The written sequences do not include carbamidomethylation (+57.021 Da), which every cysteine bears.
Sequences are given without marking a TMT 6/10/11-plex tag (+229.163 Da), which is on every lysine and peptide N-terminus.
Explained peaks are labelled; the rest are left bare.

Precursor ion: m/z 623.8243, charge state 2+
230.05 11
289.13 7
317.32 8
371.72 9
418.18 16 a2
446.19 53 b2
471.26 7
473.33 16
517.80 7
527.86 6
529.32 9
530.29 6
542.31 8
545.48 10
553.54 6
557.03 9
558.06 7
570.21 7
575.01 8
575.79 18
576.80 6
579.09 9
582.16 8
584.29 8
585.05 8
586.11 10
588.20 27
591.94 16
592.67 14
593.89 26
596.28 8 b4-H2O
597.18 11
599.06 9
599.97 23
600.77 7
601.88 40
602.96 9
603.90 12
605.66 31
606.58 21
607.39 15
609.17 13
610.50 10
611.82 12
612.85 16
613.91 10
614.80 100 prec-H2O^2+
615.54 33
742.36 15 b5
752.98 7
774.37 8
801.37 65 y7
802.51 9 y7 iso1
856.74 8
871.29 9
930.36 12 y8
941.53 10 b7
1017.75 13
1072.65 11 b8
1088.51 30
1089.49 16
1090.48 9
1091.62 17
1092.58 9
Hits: {"SEPAQQAMR": "firm"}
Mods: only the fixed ones; Formula: C48[13C]4H88N15[15N]O17S; Monoisotopic mass: 1245.6339 Da; Precursor error: +0.1 ppm; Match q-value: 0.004; Organism: Homo sapiens; Observed mass: 1245.634 Da

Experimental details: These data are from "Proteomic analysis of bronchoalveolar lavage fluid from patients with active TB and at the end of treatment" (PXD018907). Organism(s): Homo sapiens. Exploratory study of the host proteome in bronchoalveolar lavage fluid supernatant from tuberculosis patients, comparing active pretreatment TB cases with clinically cured patients at the end of standard 6-month therapy (one of whom later relapsed). All ten patient samples were multiplexed in a single TMT 10-plex set and fractionated into 10 fractions before LC-MS. Recorded for this sample: material: bronchoalveolar lavage fluid supernatant; mixed groups: active TB pretreatment and end of treatment in one TMT set; extract: albumin and IgG depleted, C18 StageTip fractionated peptides; fraction: fraction 1. Peptides were generated by digestion with trypsin. The measurements used Orbitrap Fusion Lumos as the mass spectrometer and CID for fragmentation. Fragment m/z values are accurate only to about 0.5.